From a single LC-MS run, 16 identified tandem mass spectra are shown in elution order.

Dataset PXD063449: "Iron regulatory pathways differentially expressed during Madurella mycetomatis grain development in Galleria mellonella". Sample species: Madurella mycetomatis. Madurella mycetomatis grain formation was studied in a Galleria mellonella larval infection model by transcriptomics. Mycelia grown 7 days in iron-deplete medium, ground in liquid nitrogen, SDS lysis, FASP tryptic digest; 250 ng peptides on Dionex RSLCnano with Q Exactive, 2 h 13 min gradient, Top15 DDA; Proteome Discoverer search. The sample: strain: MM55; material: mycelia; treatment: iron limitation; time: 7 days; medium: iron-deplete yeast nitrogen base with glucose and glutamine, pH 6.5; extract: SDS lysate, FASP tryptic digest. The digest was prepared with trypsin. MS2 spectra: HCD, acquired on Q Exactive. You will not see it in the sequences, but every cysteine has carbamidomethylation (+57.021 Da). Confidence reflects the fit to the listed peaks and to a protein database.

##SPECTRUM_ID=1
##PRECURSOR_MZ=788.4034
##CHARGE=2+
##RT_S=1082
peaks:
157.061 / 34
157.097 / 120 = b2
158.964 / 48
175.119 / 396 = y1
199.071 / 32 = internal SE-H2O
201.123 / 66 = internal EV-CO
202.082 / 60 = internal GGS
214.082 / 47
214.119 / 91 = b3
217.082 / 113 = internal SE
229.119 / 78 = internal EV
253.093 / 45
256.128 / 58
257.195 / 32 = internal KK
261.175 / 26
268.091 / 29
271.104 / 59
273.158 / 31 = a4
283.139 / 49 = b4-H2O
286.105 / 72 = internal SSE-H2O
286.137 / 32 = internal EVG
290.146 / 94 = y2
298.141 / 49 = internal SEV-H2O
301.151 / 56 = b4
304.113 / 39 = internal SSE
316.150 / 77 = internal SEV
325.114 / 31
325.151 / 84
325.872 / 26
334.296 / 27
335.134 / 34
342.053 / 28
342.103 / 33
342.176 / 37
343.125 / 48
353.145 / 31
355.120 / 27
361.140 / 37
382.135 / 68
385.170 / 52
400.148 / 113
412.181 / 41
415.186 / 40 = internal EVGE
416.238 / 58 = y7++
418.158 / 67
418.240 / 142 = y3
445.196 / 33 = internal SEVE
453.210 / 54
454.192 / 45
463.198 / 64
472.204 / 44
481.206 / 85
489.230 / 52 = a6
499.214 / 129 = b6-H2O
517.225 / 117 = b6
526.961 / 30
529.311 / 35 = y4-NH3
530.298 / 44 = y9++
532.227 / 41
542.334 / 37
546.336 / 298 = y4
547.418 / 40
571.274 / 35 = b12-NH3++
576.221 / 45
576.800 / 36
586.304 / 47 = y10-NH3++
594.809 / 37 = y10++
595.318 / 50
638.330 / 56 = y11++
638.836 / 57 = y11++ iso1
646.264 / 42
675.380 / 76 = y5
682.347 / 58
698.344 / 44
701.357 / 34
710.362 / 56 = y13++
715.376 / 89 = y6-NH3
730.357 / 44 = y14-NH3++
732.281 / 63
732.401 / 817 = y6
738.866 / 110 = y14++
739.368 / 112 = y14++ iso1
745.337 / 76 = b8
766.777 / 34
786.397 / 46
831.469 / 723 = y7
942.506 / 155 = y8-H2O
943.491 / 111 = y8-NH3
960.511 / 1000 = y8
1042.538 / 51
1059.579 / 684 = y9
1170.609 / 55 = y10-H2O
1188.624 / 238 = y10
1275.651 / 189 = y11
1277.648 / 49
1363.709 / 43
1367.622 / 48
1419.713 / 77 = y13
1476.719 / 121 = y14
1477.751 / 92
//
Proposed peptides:
#1 VGGSSEVEVGEKKDR: near certain
Formula: C64H110N20O26; Mass error: +1.4 ppm; Bond coverage: 14 of 14; Order not fixed by the main ion series: none

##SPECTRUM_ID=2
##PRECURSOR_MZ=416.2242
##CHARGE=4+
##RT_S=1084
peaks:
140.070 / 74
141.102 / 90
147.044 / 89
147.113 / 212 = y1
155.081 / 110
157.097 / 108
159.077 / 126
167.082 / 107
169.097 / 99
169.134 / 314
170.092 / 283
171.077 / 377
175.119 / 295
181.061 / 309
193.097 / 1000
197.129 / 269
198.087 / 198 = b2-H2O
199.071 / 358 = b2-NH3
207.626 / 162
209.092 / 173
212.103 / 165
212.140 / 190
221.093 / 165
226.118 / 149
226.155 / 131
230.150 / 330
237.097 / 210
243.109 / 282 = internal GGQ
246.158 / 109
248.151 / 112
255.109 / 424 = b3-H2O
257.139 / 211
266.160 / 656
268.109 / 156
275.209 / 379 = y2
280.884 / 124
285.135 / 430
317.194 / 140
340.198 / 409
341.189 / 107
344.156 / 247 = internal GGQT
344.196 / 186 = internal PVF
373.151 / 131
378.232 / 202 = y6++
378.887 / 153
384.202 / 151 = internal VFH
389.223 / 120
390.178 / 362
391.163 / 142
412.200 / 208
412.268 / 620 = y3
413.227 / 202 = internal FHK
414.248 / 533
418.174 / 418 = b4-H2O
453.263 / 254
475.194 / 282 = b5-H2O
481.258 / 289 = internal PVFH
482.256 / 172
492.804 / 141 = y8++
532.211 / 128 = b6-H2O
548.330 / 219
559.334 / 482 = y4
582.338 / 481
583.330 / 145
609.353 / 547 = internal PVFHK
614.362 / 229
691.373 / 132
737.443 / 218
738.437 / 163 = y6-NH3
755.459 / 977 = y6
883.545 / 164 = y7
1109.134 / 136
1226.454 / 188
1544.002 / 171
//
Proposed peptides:
#1 QSGYGGQTKPVFHKK: near certain
Formula: C75H116N22O21; Mass error: -0.5 ppm; Bond coverage: 7 of 14; Order not fixed by the main ion series: Q1-Q7, P10-V11

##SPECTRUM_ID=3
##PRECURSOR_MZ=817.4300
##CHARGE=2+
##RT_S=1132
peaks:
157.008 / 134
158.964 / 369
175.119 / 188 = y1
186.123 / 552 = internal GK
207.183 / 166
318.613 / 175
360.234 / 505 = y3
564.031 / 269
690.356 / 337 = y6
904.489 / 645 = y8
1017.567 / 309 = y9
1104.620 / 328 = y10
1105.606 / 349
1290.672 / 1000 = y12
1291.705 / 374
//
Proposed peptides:
#1 GTGKGESITITNDKGR: very likely
Formula: C66H116N22O26; Mass error: +1.4 ppm; Bond coverage: 7 of 15; Order not fixed by the main ion series: G1-K4, G5-E6, T9-I10, T11-D13, K14-G15

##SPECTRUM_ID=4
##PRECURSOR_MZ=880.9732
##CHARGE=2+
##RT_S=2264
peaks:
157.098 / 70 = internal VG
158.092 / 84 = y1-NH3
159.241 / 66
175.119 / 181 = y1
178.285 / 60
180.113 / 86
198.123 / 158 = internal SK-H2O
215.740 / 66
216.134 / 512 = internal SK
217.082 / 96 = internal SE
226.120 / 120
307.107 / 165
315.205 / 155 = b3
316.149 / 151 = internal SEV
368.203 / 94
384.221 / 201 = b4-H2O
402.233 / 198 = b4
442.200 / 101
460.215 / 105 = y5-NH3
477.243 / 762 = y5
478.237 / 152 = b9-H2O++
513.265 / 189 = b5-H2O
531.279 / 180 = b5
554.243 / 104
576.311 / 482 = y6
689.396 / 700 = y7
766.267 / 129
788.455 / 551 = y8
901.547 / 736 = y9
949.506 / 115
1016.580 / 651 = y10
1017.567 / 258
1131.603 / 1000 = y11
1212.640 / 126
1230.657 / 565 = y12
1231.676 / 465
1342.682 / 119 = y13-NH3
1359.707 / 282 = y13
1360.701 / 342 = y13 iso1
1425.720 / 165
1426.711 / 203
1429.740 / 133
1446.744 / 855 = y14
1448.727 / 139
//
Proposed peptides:
#1 VSKSEVDDIVLVGGSTR: near certain
Formula: C74H129N21O28; Mass error: +0.1 ppm; Bond coverage: 11 of 16; Order not fixed by the main ion series: V1-K3, G13-T16

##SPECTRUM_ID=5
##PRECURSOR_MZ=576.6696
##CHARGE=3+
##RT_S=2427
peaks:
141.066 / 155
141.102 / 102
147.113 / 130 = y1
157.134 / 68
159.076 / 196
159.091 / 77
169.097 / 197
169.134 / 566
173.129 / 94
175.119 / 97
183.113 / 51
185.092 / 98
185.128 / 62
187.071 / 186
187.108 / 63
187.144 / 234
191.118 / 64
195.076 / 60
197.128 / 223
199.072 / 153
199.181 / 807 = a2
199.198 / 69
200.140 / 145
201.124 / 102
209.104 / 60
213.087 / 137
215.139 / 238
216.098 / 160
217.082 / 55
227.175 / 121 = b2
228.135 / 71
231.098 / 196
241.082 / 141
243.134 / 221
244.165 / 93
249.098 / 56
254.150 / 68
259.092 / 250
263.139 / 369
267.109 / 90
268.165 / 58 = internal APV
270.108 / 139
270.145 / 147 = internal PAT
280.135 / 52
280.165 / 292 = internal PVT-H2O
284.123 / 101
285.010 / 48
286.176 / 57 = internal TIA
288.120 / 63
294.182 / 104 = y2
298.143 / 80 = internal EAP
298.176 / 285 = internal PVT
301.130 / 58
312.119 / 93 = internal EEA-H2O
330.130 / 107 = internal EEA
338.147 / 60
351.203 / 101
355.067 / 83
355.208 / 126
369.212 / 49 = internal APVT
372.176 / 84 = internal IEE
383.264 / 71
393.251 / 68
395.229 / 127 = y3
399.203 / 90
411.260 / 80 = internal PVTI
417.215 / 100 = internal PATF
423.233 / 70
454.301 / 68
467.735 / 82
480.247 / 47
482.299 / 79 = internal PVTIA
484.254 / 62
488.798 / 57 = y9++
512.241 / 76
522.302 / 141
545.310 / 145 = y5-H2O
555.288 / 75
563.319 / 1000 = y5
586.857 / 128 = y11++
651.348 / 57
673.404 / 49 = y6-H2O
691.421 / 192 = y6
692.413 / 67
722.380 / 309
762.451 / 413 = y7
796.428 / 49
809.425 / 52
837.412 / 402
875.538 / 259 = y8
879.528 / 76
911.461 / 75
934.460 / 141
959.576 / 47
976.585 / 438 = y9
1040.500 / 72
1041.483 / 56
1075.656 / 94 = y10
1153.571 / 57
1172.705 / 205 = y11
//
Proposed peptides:
#1 IIEEAPVTIAKPATFK: near certain
Formula: C81H134N18O23; Mass error: +0.0 ppm; Bond coverage: 11 of 15; Order not fixed by the main ion series: E3-A5, P12-A13

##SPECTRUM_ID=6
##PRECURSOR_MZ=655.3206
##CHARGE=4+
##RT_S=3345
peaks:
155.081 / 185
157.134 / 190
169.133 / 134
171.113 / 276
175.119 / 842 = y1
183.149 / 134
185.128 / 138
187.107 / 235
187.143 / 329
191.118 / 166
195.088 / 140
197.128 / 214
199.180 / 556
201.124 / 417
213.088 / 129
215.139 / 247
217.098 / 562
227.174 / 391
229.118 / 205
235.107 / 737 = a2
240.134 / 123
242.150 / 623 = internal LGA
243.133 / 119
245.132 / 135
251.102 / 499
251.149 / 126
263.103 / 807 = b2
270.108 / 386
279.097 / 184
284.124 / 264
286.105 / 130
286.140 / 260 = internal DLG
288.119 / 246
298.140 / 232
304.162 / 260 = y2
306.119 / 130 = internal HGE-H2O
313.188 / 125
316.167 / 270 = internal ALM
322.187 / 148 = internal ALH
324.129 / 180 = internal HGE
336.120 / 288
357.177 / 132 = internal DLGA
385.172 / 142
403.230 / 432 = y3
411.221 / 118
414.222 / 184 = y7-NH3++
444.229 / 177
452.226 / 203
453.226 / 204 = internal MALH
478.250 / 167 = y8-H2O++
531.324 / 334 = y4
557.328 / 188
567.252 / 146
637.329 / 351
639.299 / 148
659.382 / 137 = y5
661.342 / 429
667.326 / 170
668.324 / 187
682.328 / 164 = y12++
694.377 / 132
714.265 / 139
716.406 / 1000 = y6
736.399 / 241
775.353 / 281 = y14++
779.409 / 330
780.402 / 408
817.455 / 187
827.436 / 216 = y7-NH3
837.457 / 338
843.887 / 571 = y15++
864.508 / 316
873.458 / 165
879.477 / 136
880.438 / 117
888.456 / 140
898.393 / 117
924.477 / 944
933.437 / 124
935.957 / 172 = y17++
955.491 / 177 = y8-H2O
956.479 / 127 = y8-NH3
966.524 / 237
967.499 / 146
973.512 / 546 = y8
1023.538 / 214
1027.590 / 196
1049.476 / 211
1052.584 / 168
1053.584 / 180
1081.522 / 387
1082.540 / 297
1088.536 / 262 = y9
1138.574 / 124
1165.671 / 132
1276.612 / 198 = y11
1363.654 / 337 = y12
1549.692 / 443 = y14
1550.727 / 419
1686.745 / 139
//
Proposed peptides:
#1 FDLGALMALHGESSTDEQGQKVER: near certain
Formula: C110H176N32O40S; Mass error: +3.5 ppm; Bond coverage: 14 of 23; Order not fixed by the main ion series: F1-D2, L3-M7, A8-L9, G11-E12, S14-T15, E17-Q18

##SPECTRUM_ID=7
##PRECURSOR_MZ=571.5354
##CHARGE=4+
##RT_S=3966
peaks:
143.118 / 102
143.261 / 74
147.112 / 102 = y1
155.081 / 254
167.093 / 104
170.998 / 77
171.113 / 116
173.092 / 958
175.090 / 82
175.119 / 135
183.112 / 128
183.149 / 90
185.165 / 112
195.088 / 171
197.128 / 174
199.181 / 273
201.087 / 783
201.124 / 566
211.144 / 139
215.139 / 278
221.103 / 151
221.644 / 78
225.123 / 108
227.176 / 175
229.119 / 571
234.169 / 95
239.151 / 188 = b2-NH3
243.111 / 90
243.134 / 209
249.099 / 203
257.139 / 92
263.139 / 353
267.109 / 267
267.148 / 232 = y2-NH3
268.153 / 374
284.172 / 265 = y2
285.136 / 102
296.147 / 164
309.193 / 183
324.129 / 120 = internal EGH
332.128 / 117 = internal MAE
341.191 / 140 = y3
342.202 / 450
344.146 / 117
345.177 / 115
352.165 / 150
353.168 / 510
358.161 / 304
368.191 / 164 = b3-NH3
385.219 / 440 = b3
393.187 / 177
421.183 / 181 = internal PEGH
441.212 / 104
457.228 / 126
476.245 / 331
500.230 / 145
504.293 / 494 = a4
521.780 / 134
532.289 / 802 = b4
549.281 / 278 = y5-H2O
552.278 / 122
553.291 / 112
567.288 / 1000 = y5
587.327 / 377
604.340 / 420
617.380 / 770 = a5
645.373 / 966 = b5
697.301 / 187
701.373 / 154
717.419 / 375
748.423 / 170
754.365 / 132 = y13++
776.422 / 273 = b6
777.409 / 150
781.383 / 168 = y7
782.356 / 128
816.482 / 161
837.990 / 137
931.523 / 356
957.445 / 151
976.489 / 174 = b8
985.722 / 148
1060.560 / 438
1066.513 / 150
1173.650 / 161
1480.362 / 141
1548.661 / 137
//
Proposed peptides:
#1 VREFLMAEIEHFVDPEGHK: near certain
Formula: C103H155N27O30S; Mass error: -1.3 ppm; Bond coverage: 10 of 18; Order not fixed by the main ion series: V1-E3, A7-E8, I9-F12, V13-D14, P15-E16

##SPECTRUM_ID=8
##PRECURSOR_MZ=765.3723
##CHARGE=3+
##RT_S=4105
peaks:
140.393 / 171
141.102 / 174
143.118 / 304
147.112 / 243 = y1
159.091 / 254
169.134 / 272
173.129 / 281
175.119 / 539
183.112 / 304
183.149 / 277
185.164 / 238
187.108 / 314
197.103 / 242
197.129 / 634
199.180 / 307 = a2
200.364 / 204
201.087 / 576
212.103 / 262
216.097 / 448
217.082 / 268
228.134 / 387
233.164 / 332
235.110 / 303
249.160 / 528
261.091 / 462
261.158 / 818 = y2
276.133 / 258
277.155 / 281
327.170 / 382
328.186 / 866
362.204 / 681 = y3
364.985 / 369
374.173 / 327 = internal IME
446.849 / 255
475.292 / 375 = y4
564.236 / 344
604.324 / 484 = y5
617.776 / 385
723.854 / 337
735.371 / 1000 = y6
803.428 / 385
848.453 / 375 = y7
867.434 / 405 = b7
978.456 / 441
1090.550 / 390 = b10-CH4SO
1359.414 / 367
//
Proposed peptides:
#1 ILQHM(ox)VESEAEYIMELTNK: very likely
Formula: C99H160N24O34S2; Mass error: -0.8 ppm; Bond coverage: 8 of 18; Order not fixed by the main ion series: I1-E7, S8-Y12

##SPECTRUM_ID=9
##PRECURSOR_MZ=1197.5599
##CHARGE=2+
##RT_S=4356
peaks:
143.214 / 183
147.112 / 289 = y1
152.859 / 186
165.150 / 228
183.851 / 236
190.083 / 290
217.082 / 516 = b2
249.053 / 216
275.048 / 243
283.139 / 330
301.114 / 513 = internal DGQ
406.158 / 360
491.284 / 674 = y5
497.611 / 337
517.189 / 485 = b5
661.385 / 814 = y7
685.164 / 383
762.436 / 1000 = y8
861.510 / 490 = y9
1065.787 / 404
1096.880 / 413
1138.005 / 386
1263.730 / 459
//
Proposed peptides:
#1 SEDGQYSFSMSSGGLVTGLSGLSK: very likely
Formula: C101H160N26O39S; Mass error: -0.2 ppm; Bond coverage: 7 of 23; Order not fixed by the main ion series: S1-E2, D3-Q5, Y6-L15, G18-L19, S20-S23

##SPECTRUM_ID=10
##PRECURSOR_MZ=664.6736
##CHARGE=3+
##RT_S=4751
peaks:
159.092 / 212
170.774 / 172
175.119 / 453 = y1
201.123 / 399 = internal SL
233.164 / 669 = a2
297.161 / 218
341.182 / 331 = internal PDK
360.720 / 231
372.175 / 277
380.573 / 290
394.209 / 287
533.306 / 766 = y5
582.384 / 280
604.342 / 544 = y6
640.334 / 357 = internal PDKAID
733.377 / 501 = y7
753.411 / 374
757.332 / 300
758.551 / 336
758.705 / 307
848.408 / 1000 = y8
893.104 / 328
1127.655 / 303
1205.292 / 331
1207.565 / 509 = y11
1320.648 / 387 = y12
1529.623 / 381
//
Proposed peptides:
#1 FLPDKAIDLMDEAASSLR: very likely
Formula: C87H142N22O29S; Mass error: -2.2 ppm; Bond coverage: 7 of 17; Order not fixed by the main ion series: F1-A6, D8-M10, A14-L17

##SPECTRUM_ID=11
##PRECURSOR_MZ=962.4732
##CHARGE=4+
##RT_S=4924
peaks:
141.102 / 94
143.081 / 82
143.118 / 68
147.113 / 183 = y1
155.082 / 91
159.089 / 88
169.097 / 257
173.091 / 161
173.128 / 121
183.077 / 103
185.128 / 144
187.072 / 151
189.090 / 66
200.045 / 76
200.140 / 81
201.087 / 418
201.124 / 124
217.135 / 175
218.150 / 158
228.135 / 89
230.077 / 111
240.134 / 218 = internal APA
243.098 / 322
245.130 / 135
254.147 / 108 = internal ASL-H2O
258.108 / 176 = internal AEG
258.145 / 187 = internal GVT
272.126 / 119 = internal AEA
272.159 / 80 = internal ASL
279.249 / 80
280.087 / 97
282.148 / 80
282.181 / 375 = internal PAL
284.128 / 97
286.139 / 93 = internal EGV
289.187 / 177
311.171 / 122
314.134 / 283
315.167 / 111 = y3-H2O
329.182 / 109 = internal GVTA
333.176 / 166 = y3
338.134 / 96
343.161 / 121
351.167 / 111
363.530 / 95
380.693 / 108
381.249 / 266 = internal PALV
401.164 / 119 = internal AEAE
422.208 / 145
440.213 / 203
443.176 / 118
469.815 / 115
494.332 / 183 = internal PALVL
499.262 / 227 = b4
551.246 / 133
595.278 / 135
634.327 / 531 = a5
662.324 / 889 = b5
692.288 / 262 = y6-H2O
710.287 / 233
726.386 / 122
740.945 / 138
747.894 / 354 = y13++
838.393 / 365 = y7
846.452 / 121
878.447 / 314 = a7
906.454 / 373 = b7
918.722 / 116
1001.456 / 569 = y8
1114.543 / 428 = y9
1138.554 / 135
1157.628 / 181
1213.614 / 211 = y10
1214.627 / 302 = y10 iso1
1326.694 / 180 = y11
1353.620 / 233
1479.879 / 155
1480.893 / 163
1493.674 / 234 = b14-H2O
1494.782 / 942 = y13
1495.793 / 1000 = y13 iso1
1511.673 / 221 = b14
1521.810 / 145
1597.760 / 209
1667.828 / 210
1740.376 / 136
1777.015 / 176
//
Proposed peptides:
#1 LRDNYPFGSSTDASLAEAEGVTAPALVLYKDFDEGK: very likely
Formula: C171H260N42O59; Mass error: +0.0 ppm; Bond coverage: 12 of 35; Order not fixed by the main ion series: L1-N4, P6-F7, G8-S14, L15-A23, P24-A25, K30-D33, E34-G35

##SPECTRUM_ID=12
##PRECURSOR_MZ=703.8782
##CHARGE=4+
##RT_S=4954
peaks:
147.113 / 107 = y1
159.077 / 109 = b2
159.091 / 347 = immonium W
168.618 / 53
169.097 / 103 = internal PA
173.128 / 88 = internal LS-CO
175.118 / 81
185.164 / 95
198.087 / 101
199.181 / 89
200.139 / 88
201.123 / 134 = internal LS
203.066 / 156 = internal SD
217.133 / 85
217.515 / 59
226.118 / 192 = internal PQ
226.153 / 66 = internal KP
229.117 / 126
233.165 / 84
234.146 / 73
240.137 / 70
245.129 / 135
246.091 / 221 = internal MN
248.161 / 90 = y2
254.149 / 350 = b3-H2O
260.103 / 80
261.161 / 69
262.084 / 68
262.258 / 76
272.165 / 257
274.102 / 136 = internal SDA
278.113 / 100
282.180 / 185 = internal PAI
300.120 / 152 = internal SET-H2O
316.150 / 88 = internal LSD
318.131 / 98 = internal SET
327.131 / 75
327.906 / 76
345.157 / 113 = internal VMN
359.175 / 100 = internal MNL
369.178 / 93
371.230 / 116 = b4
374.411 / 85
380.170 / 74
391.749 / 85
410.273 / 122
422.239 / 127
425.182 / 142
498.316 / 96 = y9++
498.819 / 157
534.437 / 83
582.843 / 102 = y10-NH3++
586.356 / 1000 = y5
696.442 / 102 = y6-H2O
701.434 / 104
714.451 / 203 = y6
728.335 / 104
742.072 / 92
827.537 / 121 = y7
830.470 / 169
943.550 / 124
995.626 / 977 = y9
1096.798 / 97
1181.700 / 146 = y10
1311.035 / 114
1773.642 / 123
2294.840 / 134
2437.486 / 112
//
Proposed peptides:
#1 GTIVMNLLSDAAQSETWPAIKPQITK: very likely
Formula: C125H206N32O39S; Mass error: -0.1 ppm; Bond coverage: 9 of 25; Order not fixed by the main ion series: G1-T2, I3-V4, M5-T16, P18-A19, P22-I24

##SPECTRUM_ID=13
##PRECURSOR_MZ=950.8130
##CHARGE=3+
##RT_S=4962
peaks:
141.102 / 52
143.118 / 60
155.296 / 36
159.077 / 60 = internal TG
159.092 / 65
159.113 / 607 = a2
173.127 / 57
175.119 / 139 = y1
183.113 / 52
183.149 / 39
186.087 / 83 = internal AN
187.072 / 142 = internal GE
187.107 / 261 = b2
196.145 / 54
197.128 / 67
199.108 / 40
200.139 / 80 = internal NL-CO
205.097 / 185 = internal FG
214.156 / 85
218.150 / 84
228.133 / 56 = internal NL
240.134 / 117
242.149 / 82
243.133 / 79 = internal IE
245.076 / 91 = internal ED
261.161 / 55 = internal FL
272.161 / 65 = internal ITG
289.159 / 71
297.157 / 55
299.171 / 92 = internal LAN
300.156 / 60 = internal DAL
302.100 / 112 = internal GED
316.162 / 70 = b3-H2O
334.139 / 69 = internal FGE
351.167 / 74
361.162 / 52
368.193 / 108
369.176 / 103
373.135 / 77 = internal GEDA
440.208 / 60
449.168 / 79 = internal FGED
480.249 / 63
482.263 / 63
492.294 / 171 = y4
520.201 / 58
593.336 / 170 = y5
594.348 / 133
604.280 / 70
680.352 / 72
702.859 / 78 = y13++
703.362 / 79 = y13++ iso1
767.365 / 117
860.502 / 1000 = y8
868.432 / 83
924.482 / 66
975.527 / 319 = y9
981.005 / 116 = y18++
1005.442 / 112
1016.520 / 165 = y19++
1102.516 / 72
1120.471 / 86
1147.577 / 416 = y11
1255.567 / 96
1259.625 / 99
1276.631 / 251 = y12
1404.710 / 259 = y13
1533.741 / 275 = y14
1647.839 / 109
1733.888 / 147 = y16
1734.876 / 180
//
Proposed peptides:
#1 SVFGEDALANLSIEKEGDDGPITGFLR: near certain
Formula: C125H196N32O44; Mass error: +3.1 ppm; Bond coverage: 13 of 26; Order not fixed by the main ion series: S1-V2, F3-L8, N10-L11, S12-I13, G17-D18, G20-I22, G24-L26

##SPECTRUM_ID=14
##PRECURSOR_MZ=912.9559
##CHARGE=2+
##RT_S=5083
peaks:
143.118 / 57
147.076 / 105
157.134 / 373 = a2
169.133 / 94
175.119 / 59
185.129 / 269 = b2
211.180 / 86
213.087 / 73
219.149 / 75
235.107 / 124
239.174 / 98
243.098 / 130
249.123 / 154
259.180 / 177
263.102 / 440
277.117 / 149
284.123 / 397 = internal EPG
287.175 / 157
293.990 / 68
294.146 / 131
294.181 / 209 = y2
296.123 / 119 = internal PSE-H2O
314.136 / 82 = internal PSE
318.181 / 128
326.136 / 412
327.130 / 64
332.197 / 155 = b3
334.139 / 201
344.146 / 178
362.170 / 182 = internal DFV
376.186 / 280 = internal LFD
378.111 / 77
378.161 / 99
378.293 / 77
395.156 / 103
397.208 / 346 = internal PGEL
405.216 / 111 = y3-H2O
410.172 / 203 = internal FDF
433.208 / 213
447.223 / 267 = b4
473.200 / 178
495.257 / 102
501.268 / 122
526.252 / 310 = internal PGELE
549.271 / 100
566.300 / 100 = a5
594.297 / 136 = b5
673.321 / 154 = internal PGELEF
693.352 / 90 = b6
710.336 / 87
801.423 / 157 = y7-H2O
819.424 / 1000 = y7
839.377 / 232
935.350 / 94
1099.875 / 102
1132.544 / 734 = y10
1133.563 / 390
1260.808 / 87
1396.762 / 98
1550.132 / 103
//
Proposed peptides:
#1 ALFDFVPSEPGELEFK: very likely
Formula: C87H125N17O26; Mass error: -0.5 ppm; Bond coverage: 7 of 15; Order not fixed by the main ion series: A1-L2, P7-E9, P10-E14, F15-K16

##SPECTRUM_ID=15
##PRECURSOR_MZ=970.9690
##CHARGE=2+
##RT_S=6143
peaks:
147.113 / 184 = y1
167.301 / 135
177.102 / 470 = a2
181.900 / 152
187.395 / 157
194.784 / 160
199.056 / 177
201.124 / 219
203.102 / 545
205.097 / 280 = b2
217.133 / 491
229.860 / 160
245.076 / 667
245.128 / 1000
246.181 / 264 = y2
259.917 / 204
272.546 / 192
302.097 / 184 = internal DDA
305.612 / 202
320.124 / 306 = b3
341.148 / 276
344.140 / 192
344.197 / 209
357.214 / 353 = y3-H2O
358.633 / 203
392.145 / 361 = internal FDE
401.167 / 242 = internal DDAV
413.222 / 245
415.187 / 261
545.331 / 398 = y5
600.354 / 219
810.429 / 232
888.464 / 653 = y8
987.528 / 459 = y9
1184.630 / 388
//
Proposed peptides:
#1 GFDEFMNLVIDDAVEVK: very likely
Formula: C87H133N19O29S; Mass error: -0.1 ppm; Bond coverage: 7 of 16; Order not fixed by the main ion series: G1-F2, E4-L8, I10-D12, A13-E15

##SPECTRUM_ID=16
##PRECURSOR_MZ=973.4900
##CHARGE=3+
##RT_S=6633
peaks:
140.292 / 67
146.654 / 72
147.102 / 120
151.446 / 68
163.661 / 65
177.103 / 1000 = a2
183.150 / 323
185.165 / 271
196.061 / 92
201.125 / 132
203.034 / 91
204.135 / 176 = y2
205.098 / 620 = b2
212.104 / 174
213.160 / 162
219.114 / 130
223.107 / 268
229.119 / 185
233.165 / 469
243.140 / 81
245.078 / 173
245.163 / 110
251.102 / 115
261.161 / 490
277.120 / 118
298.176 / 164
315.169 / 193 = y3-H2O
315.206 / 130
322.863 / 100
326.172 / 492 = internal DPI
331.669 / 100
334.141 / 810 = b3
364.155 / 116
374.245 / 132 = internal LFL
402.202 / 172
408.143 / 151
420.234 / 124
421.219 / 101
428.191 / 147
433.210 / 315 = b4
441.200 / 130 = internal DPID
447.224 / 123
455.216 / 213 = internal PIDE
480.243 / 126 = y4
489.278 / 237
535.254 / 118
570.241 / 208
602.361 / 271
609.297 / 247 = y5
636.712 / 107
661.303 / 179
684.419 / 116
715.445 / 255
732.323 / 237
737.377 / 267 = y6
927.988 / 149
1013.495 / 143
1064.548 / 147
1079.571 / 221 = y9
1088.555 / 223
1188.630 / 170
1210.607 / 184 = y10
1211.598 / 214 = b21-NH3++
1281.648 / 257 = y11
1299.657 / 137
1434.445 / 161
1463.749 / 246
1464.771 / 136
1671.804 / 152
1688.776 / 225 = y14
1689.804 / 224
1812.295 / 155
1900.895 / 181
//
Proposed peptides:
#1 GFEVLFLVDPIDEYAMTQLKEFEGK: very likely
Formula: C136H204N28O41S; Mass error: +0.8 ppm; Bond coverage: 11 of 24; Order not fixed by the main ion series: G1-F2, L5-I11, D12-Y14, T17-L19, F22-E23, G24-K25